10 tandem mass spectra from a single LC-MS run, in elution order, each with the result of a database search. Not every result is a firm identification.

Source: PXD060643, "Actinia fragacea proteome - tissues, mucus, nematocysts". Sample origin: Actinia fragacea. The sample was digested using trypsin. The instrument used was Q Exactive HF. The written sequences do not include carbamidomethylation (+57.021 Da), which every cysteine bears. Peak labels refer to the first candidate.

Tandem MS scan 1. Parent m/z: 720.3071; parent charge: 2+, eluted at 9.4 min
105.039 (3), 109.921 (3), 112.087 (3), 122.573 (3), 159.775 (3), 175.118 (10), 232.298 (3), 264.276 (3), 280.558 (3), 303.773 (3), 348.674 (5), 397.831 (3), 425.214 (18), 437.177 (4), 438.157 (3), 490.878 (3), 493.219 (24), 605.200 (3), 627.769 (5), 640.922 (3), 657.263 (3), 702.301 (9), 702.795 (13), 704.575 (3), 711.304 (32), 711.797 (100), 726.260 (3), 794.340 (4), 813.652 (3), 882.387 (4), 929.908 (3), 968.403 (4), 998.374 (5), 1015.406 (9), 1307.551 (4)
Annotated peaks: -
Putative peptide: unknown

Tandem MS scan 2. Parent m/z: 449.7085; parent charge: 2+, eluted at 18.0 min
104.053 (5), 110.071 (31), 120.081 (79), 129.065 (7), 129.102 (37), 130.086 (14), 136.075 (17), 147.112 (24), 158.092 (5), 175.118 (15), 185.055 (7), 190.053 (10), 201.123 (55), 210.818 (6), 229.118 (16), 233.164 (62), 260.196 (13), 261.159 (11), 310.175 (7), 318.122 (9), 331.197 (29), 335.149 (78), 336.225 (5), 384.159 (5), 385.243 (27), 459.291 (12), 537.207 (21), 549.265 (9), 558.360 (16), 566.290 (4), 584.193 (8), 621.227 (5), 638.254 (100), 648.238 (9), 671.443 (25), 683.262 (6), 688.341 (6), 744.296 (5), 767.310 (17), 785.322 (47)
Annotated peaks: 120.081 = imm F, 158.092 = y1-NH3, 175.118 = y1, 233.164 = a2, 261.159 = b2, 318.122 = y2-NH3, 335.149 = y2, 384.159 = y6-H2O++, 537.207 = y4, 621.227 = y5-NH3, 638.254 = y5, 767.310 = y6-H2O, 785.322 = y6
Putative peptide: IFTSDCR
Assignment confidence: 0.90
Runners-up: none
Mods: only the fixed ones

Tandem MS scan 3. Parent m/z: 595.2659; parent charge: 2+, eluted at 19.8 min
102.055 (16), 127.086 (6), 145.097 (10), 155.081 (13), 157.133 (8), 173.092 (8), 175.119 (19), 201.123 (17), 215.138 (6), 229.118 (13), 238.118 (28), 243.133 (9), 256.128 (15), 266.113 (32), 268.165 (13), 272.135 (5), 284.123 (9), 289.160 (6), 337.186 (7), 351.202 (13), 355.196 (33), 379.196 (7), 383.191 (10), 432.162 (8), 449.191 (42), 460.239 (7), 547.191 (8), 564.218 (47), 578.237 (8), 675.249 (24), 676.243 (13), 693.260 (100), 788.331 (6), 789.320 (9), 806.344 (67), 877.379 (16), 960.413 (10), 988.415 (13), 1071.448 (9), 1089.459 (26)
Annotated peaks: -
Putative peptide: no reliable match

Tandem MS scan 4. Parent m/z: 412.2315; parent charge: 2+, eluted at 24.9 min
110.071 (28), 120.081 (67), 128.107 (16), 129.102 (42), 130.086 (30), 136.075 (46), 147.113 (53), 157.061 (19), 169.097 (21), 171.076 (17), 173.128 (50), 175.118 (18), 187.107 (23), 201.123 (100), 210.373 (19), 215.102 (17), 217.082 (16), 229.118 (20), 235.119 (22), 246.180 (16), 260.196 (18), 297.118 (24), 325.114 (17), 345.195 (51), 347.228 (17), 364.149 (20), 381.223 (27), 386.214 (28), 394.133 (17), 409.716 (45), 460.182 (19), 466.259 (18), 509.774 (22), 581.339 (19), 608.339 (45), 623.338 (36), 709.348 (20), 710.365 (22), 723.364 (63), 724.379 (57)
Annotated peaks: 120.081 = imm F, 129.102 = y1-H2O, 130.086 = y1-NH3, 147.113 = y1, 173.128 = a2, 201.123 = b2, 260.196 = y2, 364.149 = SEF internal, 623.338 = y5, 724.379 = y6
Putative peptide: VTSEFIK
Assignment confidence: 0.40
Runners-up: ISEYALK [0.20]
The evidence is split between these peptides.

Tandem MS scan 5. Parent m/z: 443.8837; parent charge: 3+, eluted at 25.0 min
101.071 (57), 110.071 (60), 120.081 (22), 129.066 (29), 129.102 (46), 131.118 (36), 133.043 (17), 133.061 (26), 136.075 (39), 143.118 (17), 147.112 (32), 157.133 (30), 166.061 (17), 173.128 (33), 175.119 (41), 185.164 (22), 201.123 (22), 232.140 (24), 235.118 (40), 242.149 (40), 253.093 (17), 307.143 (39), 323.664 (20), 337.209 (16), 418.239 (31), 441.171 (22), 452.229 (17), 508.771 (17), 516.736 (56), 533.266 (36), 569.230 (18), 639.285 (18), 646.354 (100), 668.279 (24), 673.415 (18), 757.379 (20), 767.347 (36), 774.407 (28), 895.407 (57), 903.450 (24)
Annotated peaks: -
Putative peptide: no confident match

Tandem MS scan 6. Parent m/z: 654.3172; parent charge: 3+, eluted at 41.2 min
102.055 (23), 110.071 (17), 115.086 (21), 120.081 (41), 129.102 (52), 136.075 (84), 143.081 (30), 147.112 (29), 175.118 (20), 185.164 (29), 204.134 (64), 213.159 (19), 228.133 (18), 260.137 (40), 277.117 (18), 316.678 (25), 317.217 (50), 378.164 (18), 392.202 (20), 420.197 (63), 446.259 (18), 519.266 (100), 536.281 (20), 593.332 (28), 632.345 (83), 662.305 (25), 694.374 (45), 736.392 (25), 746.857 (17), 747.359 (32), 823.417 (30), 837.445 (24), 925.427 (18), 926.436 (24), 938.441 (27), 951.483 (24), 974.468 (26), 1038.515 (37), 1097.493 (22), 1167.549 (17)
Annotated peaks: -
Putative peptide: not identified

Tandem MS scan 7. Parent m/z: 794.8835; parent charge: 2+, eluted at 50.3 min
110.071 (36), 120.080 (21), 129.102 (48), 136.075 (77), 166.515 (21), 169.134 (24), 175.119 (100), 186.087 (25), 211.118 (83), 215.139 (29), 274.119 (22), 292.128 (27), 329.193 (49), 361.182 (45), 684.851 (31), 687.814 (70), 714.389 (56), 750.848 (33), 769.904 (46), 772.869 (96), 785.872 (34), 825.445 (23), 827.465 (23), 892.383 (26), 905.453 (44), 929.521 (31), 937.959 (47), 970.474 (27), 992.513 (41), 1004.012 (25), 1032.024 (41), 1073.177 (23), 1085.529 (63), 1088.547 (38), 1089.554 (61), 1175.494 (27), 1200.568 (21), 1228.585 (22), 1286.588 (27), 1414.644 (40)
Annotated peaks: -
Putative peptide: unidentified

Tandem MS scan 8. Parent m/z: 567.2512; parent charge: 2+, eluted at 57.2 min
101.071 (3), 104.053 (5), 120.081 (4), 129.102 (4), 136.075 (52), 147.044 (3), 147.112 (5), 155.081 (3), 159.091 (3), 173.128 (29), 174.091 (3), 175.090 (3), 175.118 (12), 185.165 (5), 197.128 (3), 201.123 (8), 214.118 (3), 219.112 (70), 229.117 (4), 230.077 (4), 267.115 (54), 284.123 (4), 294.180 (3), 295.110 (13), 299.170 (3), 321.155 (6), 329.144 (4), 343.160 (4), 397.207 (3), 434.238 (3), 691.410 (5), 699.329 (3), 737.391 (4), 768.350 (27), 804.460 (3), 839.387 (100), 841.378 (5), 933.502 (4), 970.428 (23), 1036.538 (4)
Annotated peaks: 104.053 = imm M, 136.075 = imm Y, 175.118 = y1, 267.115 = a2, 295.110 = b2, 321.155 = y2-NH3, 768.350 = y6, 839.387 = y7, 970.428 = y8
Putative peptide: YMANCVGYR
Assignment confidence: 0.45
Runners-up: none

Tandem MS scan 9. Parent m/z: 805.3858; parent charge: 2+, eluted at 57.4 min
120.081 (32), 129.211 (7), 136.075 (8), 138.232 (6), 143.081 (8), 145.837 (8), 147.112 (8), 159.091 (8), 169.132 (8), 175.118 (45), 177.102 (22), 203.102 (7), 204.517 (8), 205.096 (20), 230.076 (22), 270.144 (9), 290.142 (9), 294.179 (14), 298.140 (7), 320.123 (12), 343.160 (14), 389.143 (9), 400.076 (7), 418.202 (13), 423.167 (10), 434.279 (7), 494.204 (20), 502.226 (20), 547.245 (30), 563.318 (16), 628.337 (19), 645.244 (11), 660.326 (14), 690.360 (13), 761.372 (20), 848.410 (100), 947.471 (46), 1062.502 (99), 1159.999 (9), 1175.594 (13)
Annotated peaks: -
Putative peptide: no confident match

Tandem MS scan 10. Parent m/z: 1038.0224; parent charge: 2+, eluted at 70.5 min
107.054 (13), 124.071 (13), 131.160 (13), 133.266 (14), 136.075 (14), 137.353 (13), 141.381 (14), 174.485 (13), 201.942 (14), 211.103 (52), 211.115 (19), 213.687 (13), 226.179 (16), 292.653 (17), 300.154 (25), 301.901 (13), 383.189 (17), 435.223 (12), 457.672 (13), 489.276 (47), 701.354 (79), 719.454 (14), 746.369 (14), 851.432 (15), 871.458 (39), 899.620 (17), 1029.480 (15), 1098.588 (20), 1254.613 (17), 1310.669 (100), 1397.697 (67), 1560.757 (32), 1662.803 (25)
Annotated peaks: -
Putative peptide: not identified